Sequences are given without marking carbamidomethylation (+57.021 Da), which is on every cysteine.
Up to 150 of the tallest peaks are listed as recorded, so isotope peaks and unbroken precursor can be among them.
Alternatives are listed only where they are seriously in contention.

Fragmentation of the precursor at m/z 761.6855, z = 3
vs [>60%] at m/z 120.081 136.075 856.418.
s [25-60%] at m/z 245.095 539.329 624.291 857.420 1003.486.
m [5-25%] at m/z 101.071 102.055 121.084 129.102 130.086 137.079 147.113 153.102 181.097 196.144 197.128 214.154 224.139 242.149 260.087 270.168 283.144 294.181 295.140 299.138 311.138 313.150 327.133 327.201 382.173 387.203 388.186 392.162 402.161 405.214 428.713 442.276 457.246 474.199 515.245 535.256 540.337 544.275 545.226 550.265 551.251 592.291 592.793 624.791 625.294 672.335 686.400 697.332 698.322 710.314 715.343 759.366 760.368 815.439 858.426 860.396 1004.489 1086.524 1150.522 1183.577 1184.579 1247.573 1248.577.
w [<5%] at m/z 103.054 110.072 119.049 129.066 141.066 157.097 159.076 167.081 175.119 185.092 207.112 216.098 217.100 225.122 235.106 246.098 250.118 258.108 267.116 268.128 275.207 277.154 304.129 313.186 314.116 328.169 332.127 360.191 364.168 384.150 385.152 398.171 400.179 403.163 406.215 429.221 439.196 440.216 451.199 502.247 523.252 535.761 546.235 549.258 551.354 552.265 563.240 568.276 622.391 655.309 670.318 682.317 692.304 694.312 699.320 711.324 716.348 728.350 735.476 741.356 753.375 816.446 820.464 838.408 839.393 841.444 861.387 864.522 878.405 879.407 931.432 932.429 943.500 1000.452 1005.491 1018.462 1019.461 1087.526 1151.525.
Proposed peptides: {"QLYYFYASPM[Oxidation]FPSQSYFK": 0.99}
Modified residues: oxidation on M10 | Elemental formula: C112H147N21O29S | Theoretical neutral mass: 2282.0394 Da | Share of listed intensity explained: 76% | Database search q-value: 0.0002
Ion assignments: 101.07: a1, 120.08: Imm-F, 121.08: Imm-F 13C, 129.10: y1-H2O, 130.09: y1-NH3, 136.08: Imm-Y, 137.08: Imm-Y 13C, 141.07: int. AS-H2O, 147.11: y1, 157.10: int. SP-CO, 159.08: int. AS, 167.08: int. SP-H2O, 185.09: int. SP, 207.11: int. YA-CO, 214.15: a2, 216.10: int. SQ, 217.10: int. PM[Oxidation]-CO, 224.14: b2-H2O, 225.12: b2-NH3, 235.11: int. YA, 242.15: b2, 245.10: int. PM[Oxidation], 246.10: int. PM[Oxidation] 13C, 277.15: y2-NH3, 283.14: int. YF-CO, 294.18: y2, 295.14: int. PSQ-H2O, 299.14: int. YY-CO, 311.14: int. YF, 313.15: int. PSQ, 314.12: int. SPM[Oxidation]-H2O, 327.13: int. YY, 332.13: int. SPM[Oxidation], 382.17: int. FYA, 387.20: b3-H2O, 388.19: b3-NH3, 392.16: int. PM[Oxidation]F, 398.17: int. SYF, 400.18: int. PSQS, 403.16: int. ASPM[Oxidation], 405.21: b3, 406.22: b3 13C, 428.71: y7²⁺, 440.22: y3-NH3, 457.25: y3, 474.20: int. YYF, 502.25: y8²⁺, 544.28: y4, 550.27: b4-H2O, 551.25: b4-NH3, 568.28: b4, 592.29: y10-CH4SO²⁺, 592.79: y10-CH4SO²⁺ 13C, 624.29: y10²⁺, 624.79: y10²⁺ 13C, 625.29: y10²⁺ 13C2, 655.31: y5-NH3, 672.34: y5, 697.33: b5-H2O, 698.32: b5-NH3, 699.32: b5-NH3 13C, 710.31: int. PSQSYF, 711.32: int. PSQSYF 13C, 715.34: b5, 716.35: b5 13C, 741.36: y6-H2O, 759.37: y6, 760.37: y6 13C, 838.41: y7-H2O, 839.39: y7-NH3, 856.42: y7, 857.42: y7 13C, 858.43: y7 13C2, 860.40: b6-H2O, 861.39: b6-NH3, 878.41: b6, 879.41: b6 13C, 931.43: b7-H2O, 932.43: b7-H2O 13C, 1003.49: y8, 1004.49: y8 13C, 1005.49: y8 13C2, 1018.46: b8-H2O, 1019.46: b8-H2O 13C, 1086.52: y9-CH4SO, 1087.53: y9-CH4SO 13C, 1150.52: y9, 1151.53: y9 13C, 1183.58: y10-CH4SO, 1184.58: y10-CH4SO 13C, 1247.57: y10, 1248.58: y10 13C

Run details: Taxonomy: Aedes aegypti aegypti. Conditions of this sample: material: eggshell from mature ovarian follicles; extract: 6 M guanidine hydrochloride extraction, gel band; time: 4 days after blood meal. Peptides were produced with trypsin as the protease. These spectra were measured on Q Exactive Plus.